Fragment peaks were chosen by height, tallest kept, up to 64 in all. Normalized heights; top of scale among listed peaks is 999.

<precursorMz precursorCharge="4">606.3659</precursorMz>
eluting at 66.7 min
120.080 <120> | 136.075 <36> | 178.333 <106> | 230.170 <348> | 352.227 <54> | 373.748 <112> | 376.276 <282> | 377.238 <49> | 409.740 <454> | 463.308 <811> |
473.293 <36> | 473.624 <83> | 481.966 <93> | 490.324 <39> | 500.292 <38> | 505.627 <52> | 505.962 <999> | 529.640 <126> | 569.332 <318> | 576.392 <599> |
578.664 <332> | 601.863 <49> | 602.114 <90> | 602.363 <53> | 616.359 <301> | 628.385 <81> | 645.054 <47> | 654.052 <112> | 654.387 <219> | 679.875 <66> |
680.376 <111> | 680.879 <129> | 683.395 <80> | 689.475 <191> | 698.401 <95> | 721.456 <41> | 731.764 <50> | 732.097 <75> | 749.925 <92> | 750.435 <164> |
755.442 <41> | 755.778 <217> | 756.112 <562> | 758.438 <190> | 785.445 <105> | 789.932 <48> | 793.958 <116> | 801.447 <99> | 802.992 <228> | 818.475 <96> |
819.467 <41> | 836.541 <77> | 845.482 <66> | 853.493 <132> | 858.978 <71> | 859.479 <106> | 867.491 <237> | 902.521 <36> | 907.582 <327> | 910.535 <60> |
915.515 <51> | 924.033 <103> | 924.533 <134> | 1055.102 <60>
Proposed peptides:
1) (tmt)-FLGRDPK(tmt)QDAFLLSK(tmt) (99%)
Error: -0.3 ppm
Explained intensity: 72%
Protein's organism: Homo sapiens
Residues the ladder does not order: G3-R4, P6-D9
Marked peaks:
120.080 <120> = imm(F) | 136.075 <36> = ? | 178.333 <106> = ? | 230.170 <348> = whole tag | 352.227 <54> = b4(2+) | 373.748 <112> = ? | 376.276 <282> = y1 | 377.238 <49> = b1 | 409.740 <454> = b5(2+) | 463.308 <811> = y2 |
473.293 <36> = ? | 473.624 <83> = ? | 481.966 <93> = ? | 490.324 <39> = b2 | 500.292 <38> = ? | 505.627 <52> = ? | 505.962 <999> = b9(3+) | 529.640 <126> = b10(3+) | 569.332 <318> = ? | 576.392 <599> = y3 |
578.664 <332> = b11(3+) | 601.863 <49> = prec-H2O(4+) | 602.114 <90> = prec-NH3(4+) | 602.363 <53> = prec-NH3(4+) iso1 | 616.359 <301> = b12(3+) | 628.385 <81> = b7-NH3(2+) | 645.054 <47> = y13(3+) | 654.052 <112> = b13(3+) | 654.387 <219> = b13(3+) iso1 | 679.875 <66> = ? |
680.376 <111> = ? | 680.879 <129> = ? | 683.395 <80> = ? | 689.475 <191> = y4 | 698.401 <95> = internal DPK(tmt)Q | 721.456 <41> = ? | 731.764 <50> = ? | 732.097 <75> = ? | 749.925 <92> = b9-NH3(2+) | 750.435 <164> = ? |
755.442 <41> = ? | 755.778 <217> = ? | 756.112 <562> = ? | 758.438 <190> = b9(2+) | 785.445 <105> = b10-NH3(2+) | 789.932 <48> = ? | 793.958 <116> = b10(2+) | 801.447 <99> = b5-NH3 | 802.992 <228> = y10(2+) | 818.475 <96> = b5 |
819.467 <41> = ? | 836.541 <77> = y5 | 845.482 <66> = ? | 853.493 <132> = ? | 858.978 <71> = b11-NH3(2+) | 859.479 <106> = b11-NH3(2+) iso1 | 867.491 <237> = b11(2+) | 902.521 <36> = ? | 907.582 <327> = y6 | 910.535 <60> = ? |
915.515 <51> = ? | 924.033 <103> = b12(2+) | 924.533 <134> = b12(2+) iso1 | 1055.102 <60> = ?

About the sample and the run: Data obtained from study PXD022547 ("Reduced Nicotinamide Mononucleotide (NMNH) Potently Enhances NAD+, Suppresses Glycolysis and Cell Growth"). The material is from Homo sapiens. Conditions of this sample: material: cultured cells. Digestion of the proteins employed trypsin. Spectra were acquired by HCD fragmentation; the instrument was Orbitrap Fusion Lumos.